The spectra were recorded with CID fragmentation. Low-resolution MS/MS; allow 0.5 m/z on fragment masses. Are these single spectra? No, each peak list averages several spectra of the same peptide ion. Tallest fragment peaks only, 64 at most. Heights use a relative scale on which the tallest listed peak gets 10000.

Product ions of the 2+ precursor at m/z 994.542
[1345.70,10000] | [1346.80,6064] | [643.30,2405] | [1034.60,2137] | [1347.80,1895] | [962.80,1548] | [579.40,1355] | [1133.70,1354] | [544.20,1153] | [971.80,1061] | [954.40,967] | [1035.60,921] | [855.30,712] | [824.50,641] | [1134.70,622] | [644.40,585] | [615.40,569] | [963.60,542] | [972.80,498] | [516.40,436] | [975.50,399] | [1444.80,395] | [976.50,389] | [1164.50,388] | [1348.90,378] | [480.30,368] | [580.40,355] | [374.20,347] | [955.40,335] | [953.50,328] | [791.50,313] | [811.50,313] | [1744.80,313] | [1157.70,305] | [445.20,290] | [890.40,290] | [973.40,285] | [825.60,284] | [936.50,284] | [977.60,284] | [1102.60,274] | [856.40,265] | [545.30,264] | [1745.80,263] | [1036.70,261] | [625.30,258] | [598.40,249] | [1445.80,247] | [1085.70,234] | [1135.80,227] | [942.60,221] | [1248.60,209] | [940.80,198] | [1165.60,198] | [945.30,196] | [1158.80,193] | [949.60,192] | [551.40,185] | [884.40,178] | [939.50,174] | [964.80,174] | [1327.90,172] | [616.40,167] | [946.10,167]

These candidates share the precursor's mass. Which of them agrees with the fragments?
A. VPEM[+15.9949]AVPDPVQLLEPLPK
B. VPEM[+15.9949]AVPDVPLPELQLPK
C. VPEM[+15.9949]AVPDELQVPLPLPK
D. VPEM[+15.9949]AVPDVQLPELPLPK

Candidate B.

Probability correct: 99%
Matched peaks:
y5	598.40
y7	824.50
y9	1034.60
y10	1133.70
y11	1248.60
y12	1345.70
y13	1444.80
b5	544.20
b6	643.30
b8	855.30
b9	954.40
b11	1164.50
b16	1744.80
b6-H2O	625.30
a4	445.20
a6	615.40
b5 13C	545.30
b6 13C	644.40
y7 13C	825.60
b8 13C	856.40
b9 13C	955.40
y9 13C	1035.60
y10 13C	1134.70
b11 13C	1165.60
y12 13C	1346.80
y13 13C	1445.80
b16 13C	1745.80